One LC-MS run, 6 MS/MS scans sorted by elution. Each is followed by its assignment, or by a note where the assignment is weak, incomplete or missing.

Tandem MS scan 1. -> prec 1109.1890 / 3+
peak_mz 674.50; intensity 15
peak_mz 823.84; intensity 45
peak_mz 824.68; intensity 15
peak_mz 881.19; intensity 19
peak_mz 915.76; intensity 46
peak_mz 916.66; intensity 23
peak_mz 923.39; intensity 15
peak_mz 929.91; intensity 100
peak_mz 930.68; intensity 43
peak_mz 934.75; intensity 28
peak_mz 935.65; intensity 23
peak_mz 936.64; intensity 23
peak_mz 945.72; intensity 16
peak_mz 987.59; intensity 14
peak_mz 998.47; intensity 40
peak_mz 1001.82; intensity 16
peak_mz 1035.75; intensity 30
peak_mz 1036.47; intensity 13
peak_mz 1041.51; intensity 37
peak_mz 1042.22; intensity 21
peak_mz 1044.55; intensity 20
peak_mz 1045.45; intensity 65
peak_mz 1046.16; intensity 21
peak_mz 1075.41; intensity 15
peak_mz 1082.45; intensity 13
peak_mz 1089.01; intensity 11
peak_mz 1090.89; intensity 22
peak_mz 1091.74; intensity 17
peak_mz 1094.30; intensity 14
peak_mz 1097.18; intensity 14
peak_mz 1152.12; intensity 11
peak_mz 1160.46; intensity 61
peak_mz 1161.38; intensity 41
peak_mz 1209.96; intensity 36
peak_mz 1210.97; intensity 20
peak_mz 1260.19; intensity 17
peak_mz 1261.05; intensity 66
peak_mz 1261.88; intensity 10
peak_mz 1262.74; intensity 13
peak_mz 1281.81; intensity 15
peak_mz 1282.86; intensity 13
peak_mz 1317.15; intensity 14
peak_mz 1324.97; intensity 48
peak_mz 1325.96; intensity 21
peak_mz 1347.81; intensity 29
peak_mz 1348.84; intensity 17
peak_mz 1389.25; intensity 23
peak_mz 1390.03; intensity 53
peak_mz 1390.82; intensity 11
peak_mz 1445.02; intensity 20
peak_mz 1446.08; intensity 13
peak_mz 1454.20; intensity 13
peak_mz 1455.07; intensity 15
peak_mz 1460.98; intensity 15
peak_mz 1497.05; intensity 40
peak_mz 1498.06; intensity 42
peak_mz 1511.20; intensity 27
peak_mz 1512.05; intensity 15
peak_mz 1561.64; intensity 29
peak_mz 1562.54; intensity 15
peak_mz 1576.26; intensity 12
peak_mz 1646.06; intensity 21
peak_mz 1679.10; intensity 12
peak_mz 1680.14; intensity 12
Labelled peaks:
* 674.50 = y11++
* 823.84 = y14++
* 881.19 = y15++
* 915.76 = y7
* 916.66 = y7 isotope
* 987.59 = b9-H2O
* 998.47 = y26+++
* 1001.82 = y17++
* 1041.51 = y27+++
* 1044.55 = y8
* 1045.45 = y18++
* 1160.46 = y20++
* 1209.96 = y21++
* 1324.97 = y23++
* 1347.81 = y11
* 1348.84 = y11 isotope
* 1389.25 = y24++
* 1460.98 = y12
* 1497.05 = y26++
* 1561.64 = y27++
* 1646.06 = y14
* 1679.10 = b15
* 1680.14 = b15 isotope
Proposed peptides: {"TTESQEETVVMSLKN(+0.98)GQISSEEPKQEEER picked at isotope +2": "possible, 40%"}

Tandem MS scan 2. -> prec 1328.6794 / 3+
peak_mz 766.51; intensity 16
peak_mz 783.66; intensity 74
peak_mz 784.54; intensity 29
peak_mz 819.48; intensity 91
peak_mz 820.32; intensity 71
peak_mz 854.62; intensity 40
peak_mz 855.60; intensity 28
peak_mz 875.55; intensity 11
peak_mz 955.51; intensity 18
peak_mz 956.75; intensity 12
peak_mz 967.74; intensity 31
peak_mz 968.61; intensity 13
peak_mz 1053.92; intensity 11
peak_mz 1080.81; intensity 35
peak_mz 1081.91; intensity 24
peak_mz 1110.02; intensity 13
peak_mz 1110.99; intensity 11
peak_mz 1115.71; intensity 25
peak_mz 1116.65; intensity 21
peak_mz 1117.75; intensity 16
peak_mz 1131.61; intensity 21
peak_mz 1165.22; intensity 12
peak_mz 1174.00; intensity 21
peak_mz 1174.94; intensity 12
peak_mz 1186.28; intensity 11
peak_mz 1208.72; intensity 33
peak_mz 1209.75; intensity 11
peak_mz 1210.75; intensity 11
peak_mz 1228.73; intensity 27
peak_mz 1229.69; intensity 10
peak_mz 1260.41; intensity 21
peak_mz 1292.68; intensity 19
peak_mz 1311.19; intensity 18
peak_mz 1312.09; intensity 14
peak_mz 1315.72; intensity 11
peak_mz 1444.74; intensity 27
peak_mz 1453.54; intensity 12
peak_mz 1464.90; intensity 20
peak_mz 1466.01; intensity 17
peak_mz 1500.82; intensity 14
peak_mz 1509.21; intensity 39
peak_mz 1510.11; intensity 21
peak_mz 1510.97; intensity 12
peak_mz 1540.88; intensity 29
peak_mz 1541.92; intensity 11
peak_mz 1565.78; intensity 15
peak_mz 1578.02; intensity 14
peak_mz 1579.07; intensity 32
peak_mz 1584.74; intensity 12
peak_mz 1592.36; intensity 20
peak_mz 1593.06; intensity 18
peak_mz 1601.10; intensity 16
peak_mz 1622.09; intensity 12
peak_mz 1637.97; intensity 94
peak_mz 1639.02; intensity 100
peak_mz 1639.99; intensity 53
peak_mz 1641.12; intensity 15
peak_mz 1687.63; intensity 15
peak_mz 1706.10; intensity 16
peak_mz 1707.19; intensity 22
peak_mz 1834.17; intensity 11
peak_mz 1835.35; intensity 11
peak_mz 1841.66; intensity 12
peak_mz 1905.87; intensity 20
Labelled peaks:
* 766.51 = y7-NH3
* 783.66 = y7
* 784.54 = y7 isotope
* 819.48 = y15++
* 854.62 = y8 or b7
* 955.51 = y9
* 967.74 = b8
* 968.61 = b8 isotope
* 1080.81 = b9
* 1081.91 = b9 isotope
* 1115.71 = y10
* 1116.65 = y10 isotope
* 1208.72 = b10
* 1209.75 = b10 isotope
* 1228.73 = y11
* 1229.69 = y11 isotope
* 1464.90 = b12
* 1466.01 = b12 isotope
* 1509.21 = y26++
* 1540.88 = y14
* 1541.92 = y14 isotope
* 1578.02 = b13
* 1637.97 = y15
* 1639.02 = y15 isotope
* 1706.10 = b14
* 1707.19 = b14 isotope
* 1834.17 = b15
* 1835.35 = b15 isotope
* 1905.87 = b33++ or y33-H2O++
Proposed peptides: {"RAQQEQLLLQKQLQQQ(+0.98)QQQPPSQLC(+57.02)TAPASSHER": "unlikely, 15%", "RAQQEQLLLQKQLQQQQ(+0.98)QQPPSQLC(+57.02)TAPASSHER": "unlikely, 15%", "RAQQEQLLLQKQLQQ(+0.98)QQQQPPSQLC(+57.02)TAPASSHER": "unlikely, 15%", "RAQQEQLLLQKQLQQQQQ(+0.98)QPPSQLC(+57.02)TAPASSHER": "unlikely, 10%"}
The fragments leave the site open.

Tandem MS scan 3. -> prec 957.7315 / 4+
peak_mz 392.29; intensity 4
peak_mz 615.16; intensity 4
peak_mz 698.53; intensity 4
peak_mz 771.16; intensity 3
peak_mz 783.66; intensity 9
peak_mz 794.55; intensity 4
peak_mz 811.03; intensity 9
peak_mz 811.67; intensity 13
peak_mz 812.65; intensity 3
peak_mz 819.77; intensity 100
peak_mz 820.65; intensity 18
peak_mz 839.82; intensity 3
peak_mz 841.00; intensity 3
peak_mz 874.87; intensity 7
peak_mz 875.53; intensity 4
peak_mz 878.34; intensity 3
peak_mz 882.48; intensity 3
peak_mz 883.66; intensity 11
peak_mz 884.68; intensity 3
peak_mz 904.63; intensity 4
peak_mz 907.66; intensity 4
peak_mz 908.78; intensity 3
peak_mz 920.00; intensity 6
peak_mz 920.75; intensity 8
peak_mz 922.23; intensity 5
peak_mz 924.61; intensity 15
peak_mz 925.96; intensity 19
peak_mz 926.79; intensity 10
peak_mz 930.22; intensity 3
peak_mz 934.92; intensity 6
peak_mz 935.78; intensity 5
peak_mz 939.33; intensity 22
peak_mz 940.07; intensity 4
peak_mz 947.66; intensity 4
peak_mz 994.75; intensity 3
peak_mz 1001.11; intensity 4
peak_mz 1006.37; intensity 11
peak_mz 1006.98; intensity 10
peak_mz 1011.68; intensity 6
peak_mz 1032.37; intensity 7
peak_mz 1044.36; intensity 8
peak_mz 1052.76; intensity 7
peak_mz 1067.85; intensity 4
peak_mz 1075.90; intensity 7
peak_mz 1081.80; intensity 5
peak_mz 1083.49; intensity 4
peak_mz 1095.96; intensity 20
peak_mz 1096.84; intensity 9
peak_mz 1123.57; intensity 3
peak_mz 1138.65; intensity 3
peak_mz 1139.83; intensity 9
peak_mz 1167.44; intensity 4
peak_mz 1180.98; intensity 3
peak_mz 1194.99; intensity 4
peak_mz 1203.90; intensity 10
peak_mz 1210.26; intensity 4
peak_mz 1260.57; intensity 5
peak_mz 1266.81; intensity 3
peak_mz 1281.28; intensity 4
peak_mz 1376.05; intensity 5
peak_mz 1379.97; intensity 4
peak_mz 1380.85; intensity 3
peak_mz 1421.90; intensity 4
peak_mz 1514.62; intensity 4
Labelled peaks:
* 698.53 = b6
* 771.16 = y14++
* 783.66 = y7
* 794.55 = b7-NH3
* 811.67 = b7
* 812.65 = b7 isotope
* 819.77 = y15++
* 839.82 = b14++
* 883.66 = y16++ or y23+++
* 907.66 = b8-NH3
* 924.61 = b8
* 947.66 = y17++
* 1006.98 = y26+++
* 1011.68 = y18++
* 1032.37 = b17++
* 1052.76 = b9
* 1095.96 = b18++
* 1180.98 = b10
* 1421.90 = b12
Proposed peptides: {"AQQEQLLLQKQLQQQ(+0.98)QQQPPSQLC(+57.02)TAPASSHER": "unlikely, 20%", "AQQEQLLLQKQLQQ(+0.98)QQQQPPSQLC(+57.02)TAPASSHER": "unlikely, 20%", "AQQEQLLLQKQLQQQQ(+0.98)QQPPSQLC(+57.02)TAPASSHER": "unlikely, 15%", "AQQEQLLLQKQLQ(+0.98)QQQQQPPSQLC(+57.02)TAPASSHER": "unlikely, 10%"}
The fragments leave the site open.

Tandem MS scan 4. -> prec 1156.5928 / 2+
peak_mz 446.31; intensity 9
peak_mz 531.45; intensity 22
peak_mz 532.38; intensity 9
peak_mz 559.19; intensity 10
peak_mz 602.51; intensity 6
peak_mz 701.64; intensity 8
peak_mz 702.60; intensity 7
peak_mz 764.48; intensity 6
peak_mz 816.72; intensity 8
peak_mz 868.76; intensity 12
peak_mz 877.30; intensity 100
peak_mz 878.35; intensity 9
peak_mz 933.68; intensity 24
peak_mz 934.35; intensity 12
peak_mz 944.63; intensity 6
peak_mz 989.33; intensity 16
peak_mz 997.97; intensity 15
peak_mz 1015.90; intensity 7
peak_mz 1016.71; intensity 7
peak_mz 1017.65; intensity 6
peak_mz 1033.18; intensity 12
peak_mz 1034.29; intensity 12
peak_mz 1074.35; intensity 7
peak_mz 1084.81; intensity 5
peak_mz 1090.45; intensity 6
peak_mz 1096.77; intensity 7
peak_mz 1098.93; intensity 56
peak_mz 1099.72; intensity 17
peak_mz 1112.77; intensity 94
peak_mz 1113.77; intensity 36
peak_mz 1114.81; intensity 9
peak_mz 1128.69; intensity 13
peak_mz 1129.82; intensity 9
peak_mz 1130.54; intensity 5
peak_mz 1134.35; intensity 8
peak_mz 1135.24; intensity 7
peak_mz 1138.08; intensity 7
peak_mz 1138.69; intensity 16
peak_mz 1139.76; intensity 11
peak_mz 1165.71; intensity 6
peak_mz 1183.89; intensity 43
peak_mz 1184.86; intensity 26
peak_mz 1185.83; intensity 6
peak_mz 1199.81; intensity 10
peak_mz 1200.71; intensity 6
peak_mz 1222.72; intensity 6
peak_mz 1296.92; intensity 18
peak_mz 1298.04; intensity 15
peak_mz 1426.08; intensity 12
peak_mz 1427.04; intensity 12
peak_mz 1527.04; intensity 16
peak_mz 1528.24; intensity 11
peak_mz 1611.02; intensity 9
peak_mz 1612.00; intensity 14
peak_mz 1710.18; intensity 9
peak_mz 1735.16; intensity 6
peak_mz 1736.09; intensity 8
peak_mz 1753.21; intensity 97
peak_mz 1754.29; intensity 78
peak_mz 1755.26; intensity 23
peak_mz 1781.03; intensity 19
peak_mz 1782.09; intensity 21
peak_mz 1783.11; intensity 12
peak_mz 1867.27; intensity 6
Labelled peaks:
* 446.31 = b4
* 531.45 = y5
* 532.38 = y5 isotope
* 602.51 = y6
* 701.64 = y7
* 816.72 = y8
* 877.30 = y17++
* 933.68 = y18++
* 944.63 = y9
* 997.97 = y19++
* 1015.90 = y10
* 1033.18 = y20++
* 1098.93 = y21++
* 1112.77 = y11
* 1113.77 = y11 isotope
* 1128.69 = b10
* 1129.82 = b10 isotope
* 1165.71 = y12-H2O
* 1183.89 = y12
* 1184.86 = y12 isotope
* 1199.81 = b11
* 1200.71 = b11 isotope
* 1296.92 = y13
* 1298.04 = y13 isotope
* 1426.08 = y14
* 1427.04 = y14 isotope
* 1527.04 = y15
* 1611.02 = b15
* 1735.16 = y17-H2O
* 1736.09 = y17-NH3
* 1753.21 = y17
* 1754.29 = y17 isotope
* 1781.03 = b17
* 1782.09 = b17 isotope
Proposed peptides: {"DMAQLPETEIAPAKDVAPSTVK picked at isotope +1": "likely, 80%"}

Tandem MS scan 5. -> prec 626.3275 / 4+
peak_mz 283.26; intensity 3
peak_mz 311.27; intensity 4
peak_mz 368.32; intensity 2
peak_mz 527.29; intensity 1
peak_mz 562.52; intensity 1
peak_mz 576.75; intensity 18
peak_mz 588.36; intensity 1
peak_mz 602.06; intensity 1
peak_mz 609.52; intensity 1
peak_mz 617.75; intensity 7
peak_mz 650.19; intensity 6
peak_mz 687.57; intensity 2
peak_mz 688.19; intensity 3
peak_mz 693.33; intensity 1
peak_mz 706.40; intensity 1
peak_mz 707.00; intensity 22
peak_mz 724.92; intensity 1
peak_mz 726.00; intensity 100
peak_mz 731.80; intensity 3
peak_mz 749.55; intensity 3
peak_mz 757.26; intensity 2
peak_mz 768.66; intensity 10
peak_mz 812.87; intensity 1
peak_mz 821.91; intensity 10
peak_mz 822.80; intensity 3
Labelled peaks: no ion series assigned
Proposed peptides: no peptide assigned

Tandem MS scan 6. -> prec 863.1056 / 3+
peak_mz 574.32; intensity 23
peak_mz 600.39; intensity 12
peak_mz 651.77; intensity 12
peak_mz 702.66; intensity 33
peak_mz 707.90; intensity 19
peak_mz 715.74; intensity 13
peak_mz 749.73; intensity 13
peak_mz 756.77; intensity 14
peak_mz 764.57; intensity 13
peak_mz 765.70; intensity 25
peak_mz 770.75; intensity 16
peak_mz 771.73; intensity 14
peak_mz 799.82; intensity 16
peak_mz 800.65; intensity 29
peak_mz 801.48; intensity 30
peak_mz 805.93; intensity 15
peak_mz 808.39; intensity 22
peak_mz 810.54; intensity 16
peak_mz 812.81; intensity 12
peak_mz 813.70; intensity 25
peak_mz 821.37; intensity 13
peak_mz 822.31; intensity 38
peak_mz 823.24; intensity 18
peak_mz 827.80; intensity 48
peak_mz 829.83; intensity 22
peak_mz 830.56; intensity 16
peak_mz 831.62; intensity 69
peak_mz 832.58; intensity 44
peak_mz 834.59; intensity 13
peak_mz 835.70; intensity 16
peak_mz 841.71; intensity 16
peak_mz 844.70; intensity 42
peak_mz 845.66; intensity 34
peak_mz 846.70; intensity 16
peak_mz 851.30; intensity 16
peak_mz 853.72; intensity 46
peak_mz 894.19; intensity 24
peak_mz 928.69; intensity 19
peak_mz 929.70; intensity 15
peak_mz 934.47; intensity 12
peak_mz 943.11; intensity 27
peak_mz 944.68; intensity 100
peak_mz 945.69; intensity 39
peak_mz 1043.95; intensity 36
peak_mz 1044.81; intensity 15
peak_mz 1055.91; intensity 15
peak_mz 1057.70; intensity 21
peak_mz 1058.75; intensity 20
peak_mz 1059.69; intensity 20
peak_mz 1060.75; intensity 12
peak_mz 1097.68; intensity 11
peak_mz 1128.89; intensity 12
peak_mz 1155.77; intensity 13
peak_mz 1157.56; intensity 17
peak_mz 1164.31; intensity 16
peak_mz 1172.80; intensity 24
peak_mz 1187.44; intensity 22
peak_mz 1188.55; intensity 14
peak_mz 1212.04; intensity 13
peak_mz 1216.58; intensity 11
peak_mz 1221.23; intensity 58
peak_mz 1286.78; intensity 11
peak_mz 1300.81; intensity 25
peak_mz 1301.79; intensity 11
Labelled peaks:
* 574.32 = y5
* 600.39 = b5
* 651.77 = y11++
* 702.66 = y6
* 800.65 = b7
* 830.56 = y14++ or y21+++
* 831.62 = y7
* 832.58 = y7 isotope
* 928.69 = b8
* 944.68 = y8
* 945.69 = y8 isotope
* 1057.70 = y9
* 1155.77 = y10-NH3 or b20-H2O++
* 1172.80 = y10
* 1221.23 = b21++
* 1286.78 = b11
Proposed peptides: {"VNKEESLQMQVQ(+0.98)DILEQNEALK": "unlikely, 25%", "VNKEESLQ(+0.98)MQVQDILEQNEALK": "unlikely, 20%", "VNKEESLQMQ(+0.98)VQDILEQNEALK": "unlikely, 15%", "VN(+0.98)KEESLQMQVQDILEQNEALK": "unlikely, 15%"}
The fragments leave the site open.

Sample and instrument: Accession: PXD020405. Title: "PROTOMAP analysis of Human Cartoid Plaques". Species: Homo sapiens. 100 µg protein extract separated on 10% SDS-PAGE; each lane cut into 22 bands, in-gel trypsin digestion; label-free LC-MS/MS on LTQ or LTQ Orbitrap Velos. Recorded for this sample: material: carotid atherosclerotic plaque tissue; clinical group: carotid atherosclerosis; method: SDS-PAGE in-gel tryptic digest, label-free LC-MS/MS; fraction: gel band 4. Protein cleavage by trypsin. The fragmentation method was CID. Fragments were measured at unit resolution, so match them within 0.5 m/z.